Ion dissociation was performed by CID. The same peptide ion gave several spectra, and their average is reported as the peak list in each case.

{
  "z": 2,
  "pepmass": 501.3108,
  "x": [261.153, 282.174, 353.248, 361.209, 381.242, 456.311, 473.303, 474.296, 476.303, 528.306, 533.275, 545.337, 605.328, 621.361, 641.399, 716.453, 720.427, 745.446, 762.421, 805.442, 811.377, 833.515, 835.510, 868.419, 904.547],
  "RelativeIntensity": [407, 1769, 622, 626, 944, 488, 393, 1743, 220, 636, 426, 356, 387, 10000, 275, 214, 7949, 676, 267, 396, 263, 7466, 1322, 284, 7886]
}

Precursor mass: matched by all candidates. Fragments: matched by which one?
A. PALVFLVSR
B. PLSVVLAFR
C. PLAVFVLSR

Option A. b and y ions matched to peaks: 10 for A, 1 for B and 7 for C.

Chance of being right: 99%
Fragment ions:
261.153	int(FL)
282.174	b3+
353.248	a4+
361.209	y3+
381.242	b4+
473.303	int(LVFL)
474.296	y4+
528.306	b5+
621.361	y5+
641.399	b6+
720.427	y6+
833.515	y7+
904.547	y8+